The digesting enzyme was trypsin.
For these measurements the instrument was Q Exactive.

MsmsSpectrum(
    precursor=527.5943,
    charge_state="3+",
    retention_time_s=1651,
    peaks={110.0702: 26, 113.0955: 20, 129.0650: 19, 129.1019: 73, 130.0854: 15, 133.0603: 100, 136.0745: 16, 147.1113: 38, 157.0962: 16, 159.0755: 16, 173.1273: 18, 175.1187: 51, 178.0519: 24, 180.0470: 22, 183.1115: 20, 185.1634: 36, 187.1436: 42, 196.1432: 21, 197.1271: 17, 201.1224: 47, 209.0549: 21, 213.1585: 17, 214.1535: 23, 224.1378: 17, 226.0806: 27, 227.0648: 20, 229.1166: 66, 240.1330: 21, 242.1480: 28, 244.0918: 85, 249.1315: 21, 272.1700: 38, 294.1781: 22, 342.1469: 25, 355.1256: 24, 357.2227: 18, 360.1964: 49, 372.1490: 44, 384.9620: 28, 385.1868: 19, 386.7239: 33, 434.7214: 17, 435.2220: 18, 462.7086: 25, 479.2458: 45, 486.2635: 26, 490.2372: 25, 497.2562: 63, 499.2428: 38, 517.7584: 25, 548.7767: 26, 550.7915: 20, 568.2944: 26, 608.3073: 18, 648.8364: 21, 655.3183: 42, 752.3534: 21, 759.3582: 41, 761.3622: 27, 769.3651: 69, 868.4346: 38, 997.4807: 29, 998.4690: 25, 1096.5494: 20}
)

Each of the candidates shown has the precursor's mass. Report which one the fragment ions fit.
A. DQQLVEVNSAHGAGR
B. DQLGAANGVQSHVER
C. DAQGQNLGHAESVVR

Candidate A: DQQLVEVNSAHGAGR.

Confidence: 99%
What each peak is: 110.07 = H immonium | 175.12 = y1 | 226.08 = b2-H2O | 227.06 = b2-NH3 | 244.09 = b2 | 249.13 = y5^2 | 355.13 = b3-NH3 | 360.20 = y4 | 372.15 = b3 | 385.19 = y8^2 | 434.72 = y9^2 | 435.22 = y9^2 isotope | 490.24 = y10-H2O^2 | 497.26 = y5 | 499.24 = y10^2 | 548.78 = y11^2 | 568.29 = y6 | 655.32 = y7 | 769.37 = y8 | 868.43 = y9 | 997.48 = y10 | 1096.55 = y11
Further peaks fit a co-eluting peptide: RSLETGDANDTQFK/3 at m/z 527.92, with 147.11 = y1 | 294.18 = y2 | 357.22 = b3 | 486.26 = b4 | 752.35 = y6 | 759.36 = b7